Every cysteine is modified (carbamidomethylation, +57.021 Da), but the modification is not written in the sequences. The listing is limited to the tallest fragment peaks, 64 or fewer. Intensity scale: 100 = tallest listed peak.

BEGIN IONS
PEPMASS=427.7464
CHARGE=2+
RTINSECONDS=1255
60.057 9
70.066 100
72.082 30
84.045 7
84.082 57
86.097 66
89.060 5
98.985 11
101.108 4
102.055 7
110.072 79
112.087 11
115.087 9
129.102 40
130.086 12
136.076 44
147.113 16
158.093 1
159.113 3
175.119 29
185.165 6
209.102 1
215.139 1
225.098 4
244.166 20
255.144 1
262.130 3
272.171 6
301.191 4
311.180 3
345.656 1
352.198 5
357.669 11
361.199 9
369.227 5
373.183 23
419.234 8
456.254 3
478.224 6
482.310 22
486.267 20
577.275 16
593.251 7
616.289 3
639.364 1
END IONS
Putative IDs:
1) RTDLPPR (95%)
Mods: none
Elemental formula: C36H63N13O11
Calculated monoisotopic mass: 853.4770 Da
Bonds covered: 4 of 6
Order not fixed by the main ion series: R1-D3
Identified fragments:
m/z 175.119: y(1) +R
m/z 272.171: y(2) +P
m/z 369.227: y(3) +P
m/z 482.310: y(4) +L
m/z 373.183: b(3) +RTD
m/z 486.267: b(4) +L
m/z 158.093: y(1)-NH3
m/z 255.144: y(2)-NH3
m/z 352.198: y(3)-NH3
m/z 419.234: precursor-NH3++
m/z 70.066: immonium P
m/z 86.097: immonium L/I
m/z 112.087: immonium R-NH3

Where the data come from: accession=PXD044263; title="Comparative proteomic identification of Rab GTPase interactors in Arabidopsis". Organism of origin: Arabidopsis thaliana. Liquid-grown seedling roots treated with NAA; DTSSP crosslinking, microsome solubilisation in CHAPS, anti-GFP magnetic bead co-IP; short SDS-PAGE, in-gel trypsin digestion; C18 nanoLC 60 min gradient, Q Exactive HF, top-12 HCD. The proteins underwent trypsin digestion.